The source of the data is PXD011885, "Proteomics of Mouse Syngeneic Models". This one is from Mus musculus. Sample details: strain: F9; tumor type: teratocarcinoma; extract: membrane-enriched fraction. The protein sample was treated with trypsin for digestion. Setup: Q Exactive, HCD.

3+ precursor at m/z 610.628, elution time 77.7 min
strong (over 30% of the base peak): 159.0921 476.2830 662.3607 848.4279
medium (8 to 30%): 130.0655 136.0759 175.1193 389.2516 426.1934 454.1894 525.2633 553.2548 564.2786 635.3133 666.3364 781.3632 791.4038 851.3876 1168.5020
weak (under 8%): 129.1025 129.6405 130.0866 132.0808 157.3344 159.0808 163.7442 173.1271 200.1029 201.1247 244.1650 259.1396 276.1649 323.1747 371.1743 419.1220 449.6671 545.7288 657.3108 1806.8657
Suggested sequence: MANHVLDNSGEWSLTR, 99%
Monoisotopic mass: 1828.8526 Da | Intensity explained: 74% | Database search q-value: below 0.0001 | Protein match: Dephospho-CoA kinase domain-containing protein (Dcakd, Q8BHC4) | Protein positions: 171-186 | Order taken from the database: M1-H4, N8-S9
Fragment assignments:
| m/z | ion |
|---|---|
| 159.09 | imm W |
| 173.13 | int SL-CO |
| 175.12 | y1 |
| 201.12 | int SL |
| 259.14 | y2-NH3 |
| 276.16 | y2 |
| 323.17 | y5-NH3²⁺ |
| 389.25 | y3 |
| 426.19 | a4 |
| 454.19 | b4 |
| 476.28 | y4 |
| 525.26 | y9²⁺ |
| 553.25 | b5 |
| 662.36 | y5 |
| 666.34 | b6 |
| 781.36 | b7 |
| 791.40 | y6 |
| 848.43 | y7 |
| 1168.50 | b11 |